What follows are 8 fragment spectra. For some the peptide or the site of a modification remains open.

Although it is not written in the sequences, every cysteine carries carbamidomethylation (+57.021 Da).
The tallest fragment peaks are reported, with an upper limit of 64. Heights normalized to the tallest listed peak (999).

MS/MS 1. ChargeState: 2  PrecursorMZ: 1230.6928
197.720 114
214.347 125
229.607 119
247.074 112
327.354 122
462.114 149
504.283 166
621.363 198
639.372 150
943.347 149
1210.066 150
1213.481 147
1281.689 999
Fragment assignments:
* 1281.689 = y12
* 639.372 = b6
* 621.363 = b6-H2O
* 247.074 = internal DM
Likeliest peptide: (pyro)-QIITTVLLNVTPPDMPGINLISK
Confidence: 0.60

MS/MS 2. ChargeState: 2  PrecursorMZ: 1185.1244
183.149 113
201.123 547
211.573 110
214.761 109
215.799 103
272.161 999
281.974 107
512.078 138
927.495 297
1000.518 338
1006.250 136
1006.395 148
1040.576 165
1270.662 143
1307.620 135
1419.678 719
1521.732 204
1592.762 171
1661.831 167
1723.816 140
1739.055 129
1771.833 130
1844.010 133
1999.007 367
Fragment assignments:
* 927.495 = y8
* 1040.576 = y9
* 1270.662 = y11
* 1999.007 = y17
* 201.123 = b2
* 272.161 = b3
* 1771.833 = y15-NH3
Likeliest peptide: TVAVPIQENFETLFNATFSLK
Confidence: 0.90
Monoisotopic mass: 2368.2315 Da | Mass error: +1.2 ppm | Explained intensity: 46% | From protein: Midasin (MDN1, Q12019) | Organism: Saccharomyces cerevisiae

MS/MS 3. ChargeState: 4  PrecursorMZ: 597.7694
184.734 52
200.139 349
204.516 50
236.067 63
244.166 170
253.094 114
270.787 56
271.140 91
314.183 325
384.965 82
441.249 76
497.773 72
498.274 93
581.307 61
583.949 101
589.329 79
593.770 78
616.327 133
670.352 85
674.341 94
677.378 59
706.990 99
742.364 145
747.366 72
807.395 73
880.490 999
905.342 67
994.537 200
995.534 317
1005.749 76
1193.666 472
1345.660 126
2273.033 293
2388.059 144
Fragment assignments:
* 747.366 = y7
* 616.327 = y11++
* 742.364 = y13++
* 583.949 = y15+++
* 2273.033 = y19
* 253.094 = b2
* 905.342 = b7
* 2388.059 = precursor
Likeliest peptide: DHEQEHEHDSLQRPTTGSER
Confidence: 0.90
Monoisotopic mass: 2387.0486 Da | Mass error: -0.1 ppm | Explained intensity: 20% | From protein: Flippase kinase 1 (FPK1, P53739) | Organism: Saccharomyces cerevisiae

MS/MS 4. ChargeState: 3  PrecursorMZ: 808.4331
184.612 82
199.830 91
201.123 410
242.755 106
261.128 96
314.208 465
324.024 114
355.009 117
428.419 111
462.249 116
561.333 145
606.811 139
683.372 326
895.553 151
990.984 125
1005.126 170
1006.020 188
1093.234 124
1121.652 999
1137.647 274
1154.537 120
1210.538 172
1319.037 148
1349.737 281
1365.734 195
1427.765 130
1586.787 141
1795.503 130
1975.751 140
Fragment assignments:
* 895.553 = y7
* 1121.652 = y9
* 561.333 = y9++
* 1365.734 = y11
* 683.372 = y11++
* 1006.020 = y17++
* 201.123 = b2
* 314.208 = b3
Likeliest peptide: SILVTMLEGNPM(ox)PELLMHIIR
Confidence: 0.80
Next best: SILVTM(ox)LEGNPMPELLMHIIR (prob. 0.05)
From protein: Coatomer subunit beta (SEC26, P41810) | Organism: Saccharomyces cerevisiae

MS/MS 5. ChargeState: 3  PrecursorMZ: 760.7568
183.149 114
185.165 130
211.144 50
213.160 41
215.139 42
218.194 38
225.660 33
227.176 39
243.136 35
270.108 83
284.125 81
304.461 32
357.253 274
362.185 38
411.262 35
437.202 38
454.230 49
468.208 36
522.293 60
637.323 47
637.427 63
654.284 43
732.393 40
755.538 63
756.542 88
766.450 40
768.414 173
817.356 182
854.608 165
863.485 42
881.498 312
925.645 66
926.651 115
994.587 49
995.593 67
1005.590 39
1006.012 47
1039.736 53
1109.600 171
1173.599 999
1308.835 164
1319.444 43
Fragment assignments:
* 357.253 = y3
* 1173.599 = y10
* 243.136 = b2
* 768.414 = b7
* 881.498 = b8
* 994.587 = b9
* 1109.600 = y10-CH4SO
* 437.202 = b4-H2O
* 637.323 = b6-H2O
* 863.485 = b8-H2O
* 215.139 = a2
* 183.149 = internal PI-CO
* 211.144 = internal PI
* 227.176 = internal LI
* 284.125 = internal PGE
* 411.262 = internal PISL
* 637.427 = internal PISLIL
Likeliest peptide: ELDPISLILIPGETM(ox)WVPIK
Confidence: 0.90
Monoisotopic mass: 2279.2487 Da | Mass error: -0.1 ppm | Explained intensity: 59% | From protein: 26S proteasome regulatory subunit RPN13 (RPN13, O13563) | Organism: Saccharomyces cerevisiae

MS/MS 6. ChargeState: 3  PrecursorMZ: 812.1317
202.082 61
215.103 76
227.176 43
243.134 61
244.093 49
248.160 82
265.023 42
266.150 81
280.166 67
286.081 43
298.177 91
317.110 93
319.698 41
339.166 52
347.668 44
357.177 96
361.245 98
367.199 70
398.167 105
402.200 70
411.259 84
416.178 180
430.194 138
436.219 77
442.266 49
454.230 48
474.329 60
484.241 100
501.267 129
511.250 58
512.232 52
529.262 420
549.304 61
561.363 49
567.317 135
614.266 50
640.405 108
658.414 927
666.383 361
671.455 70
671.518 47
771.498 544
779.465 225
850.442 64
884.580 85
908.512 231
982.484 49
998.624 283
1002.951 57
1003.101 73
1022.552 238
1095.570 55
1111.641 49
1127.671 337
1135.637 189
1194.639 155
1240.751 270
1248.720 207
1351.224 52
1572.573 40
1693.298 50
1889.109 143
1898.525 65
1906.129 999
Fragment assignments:
* 248.160 = y2
* 361.245 = y3
* 474.329 = y4
* 561.363 = y5
* 658.414 = y6
* 771.498 = y7
* 884.580 = y8
* 998.624 = y9
* 1127.671 = y10
* 1240.751 = y11
* 1906.129 = y18
* 215.103 = b2
* 416.178 = b4
* 529.262 = b5
* 982.484 = b10
* 1095.570 = b11
* 1194.639 = b12
* 640.405 = y6-H2O
* 1889.109 = y18-NH3
* 398.167 = b4-H2O
* 511.250 = b5-H2O
* 512.232 = b5-NH3
* 501.267 = a5
* 202.082 = internal SN
* 227.176 = internal IL
* 243.134 = internal IE
* 244.093 = internal EN
* 266.150 = internal PPA
* 280.166 = internal LPS-H2O
* 298.177 = internal LPS
* 317.110 = internal DSN
* 339.166 = internal IEN-H2O
* 357.177 = internal IEN
* 367.199 = internal PPAT
* 411.259 = internal ILPS
* 430.194 = internal DSNI
* 454.230 = internal PPATS
* 567.317 = internal PPATSL
Likeliest peptide: VDSNIPPATSLVIENILPSLLTK
Confidence: 0.99
Monoisotopic mass: 2433.3730 Da | Mass error: +0.1 ppm | Explained intensity: 71% | From protein: Nucleolar pre-ribosomal-associated protein 1 (URB1, P34241) | Organism: Saccharomyces cerevisiae

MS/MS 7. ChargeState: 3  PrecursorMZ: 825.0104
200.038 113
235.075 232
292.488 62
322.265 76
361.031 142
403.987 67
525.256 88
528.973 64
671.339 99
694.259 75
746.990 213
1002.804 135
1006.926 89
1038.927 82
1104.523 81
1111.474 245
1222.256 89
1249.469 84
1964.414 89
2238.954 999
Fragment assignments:
* 1104.523 = y10
* 1006.926 = y18++
* 2238.954 = y20
* 746.990 = y20+++
* 235.075 = b2
* 1111.474 = y20-NH3++
Likeliest peptide: SM(ox)PEDESHTSHDNSNADQNTLK
Confidence: 0.60

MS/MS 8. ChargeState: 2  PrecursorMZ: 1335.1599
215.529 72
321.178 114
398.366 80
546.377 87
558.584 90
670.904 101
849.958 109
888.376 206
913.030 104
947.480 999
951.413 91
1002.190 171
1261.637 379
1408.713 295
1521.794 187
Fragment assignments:
* 321.178 = y3
* 947.480 = y9
* 1408.713 = y13
* 1521.794 = y14
* 888.376 = b8
Likeliest peptide: DIDDALNMLFLFSNLPSTNQVSSK
Confidence: 0.60

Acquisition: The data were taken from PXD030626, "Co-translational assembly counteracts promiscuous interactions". The specimen is from Saccharomyces cerevisiae. The study asks whether structural motifs in yeast nucleoporins drive co-translational assembly of nuclear pore subcomplexes. Quantitative mass spectrometry of StrepII-tagged Nsp1 pull-downs compared complex composition between Nup57 wild-type and Nup57 mutant strains (alpha-beta domain deletion and CCS1 chimeras with Nup82). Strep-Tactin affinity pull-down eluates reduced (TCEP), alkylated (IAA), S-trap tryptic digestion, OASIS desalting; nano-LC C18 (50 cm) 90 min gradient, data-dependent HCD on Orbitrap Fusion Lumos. The digest was prepared with trypsin. Recorded on Orbitrap Fusion Lumos. Multiply charged fragments may be listed at their singly charged m/z, since the data were charge-deconvoluted.